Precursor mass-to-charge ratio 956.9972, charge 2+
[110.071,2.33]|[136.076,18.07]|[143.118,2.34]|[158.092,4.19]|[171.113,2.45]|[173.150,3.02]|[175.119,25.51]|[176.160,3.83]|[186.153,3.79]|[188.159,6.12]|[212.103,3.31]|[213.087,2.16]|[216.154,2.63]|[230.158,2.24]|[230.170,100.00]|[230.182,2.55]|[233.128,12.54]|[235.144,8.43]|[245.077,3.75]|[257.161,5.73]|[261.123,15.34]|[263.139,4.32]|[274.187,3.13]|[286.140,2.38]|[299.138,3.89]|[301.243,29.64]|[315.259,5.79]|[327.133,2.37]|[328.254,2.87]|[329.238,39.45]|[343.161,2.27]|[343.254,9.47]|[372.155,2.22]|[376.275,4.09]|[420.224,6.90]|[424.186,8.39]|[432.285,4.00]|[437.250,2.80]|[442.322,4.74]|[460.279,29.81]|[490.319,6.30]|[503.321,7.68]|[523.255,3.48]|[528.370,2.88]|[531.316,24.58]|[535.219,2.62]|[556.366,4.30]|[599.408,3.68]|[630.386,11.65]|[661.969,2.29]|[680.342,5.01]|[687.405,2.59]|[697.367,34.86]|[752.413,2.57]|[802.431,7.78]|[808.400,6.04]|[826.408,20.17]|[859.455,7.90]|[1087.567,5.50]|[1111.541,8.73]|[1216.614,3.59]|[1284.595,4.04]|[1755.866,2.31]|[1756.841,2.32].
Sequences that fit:
1) [TMT6plex]-VMAVGDGIDEPYYVR	90%
Calculated mass: 1911.9603 Da; Precursor mass error: +10.2 ppm; Explained intensity: 84%; Residues the ladder does not order: I8-D9, P11-Y12
Fragment matches:
136.076  imm. Y
143.118  int AV-CO
158.092  y1-NH3
171.113  int AV
175.119  y1
230.170  intact tag
233.128  int PY-CO
235.144  int YV-CO
245.077  int DE
257.161  y2-NH3
261.123  int PY
263.139  int YV
274.187  y2
286.140  int DGI
299.138  int YY-CO
301.243  a1
327.133  int YY
329.238  b1
343.161  int AVGD
420.224  y3-NH3
424.186  int PYY
432.285  a2
437.250  y3
460.279  b2
503.321  a3
523.255  int PYYV
531.316  b3
630.386  b4
680.342  y5-NH3
687.405  b5
697.367  y5
802.431  b6
808.400  y6-H2O
826.408  y6
859.455  b7
1087.567  b9
1111.541  y9
1216.614  b10

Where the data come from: Sample species: Lathyrus oleraceus subsp. oleraceus. The sample: material: seed protein isolate. Proteolysis was carried out with trypsin. MS2 spectra: HCD, acquired on Q Exactive.